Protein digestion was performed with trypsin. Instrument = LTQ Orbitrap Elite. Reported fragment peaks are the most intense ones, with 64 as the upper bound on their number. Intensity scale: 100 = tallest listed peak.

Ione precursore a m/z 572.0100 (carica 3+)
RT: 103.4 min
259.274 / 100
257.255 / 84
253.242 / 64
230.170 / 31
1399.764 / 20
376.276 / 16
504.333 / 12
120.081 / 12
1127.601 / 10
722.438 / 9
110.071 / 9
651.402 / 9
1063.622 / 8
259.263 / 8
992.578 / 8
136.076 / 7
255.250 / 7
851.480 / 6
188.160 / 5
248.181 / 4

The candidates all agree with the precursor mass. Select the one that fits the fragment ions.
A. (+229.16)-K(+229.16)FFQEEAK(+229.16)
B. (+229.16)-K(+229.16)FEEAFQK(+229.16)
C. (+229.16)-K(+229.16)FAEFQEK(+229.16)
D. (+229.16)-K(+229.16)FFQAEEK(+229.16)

B, sequence (+229.16)-K(+229.16)FEEAFQK(+229.16).

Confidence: 99%
Fragment annotation:
m/z 376.276: y1 +K(+229.16)
m/z 504.333: y2 +Q
m/z 651.402: y3 +F
m/z 722.438: y4 +A
m/z 851.480: y5 +E
m/z 1127.601: y7 +FE
m/z 992.578: b4
m/z 1063.622: b5 +A
m/z 120.081: imm. F
m/z 230.170: cleaved tag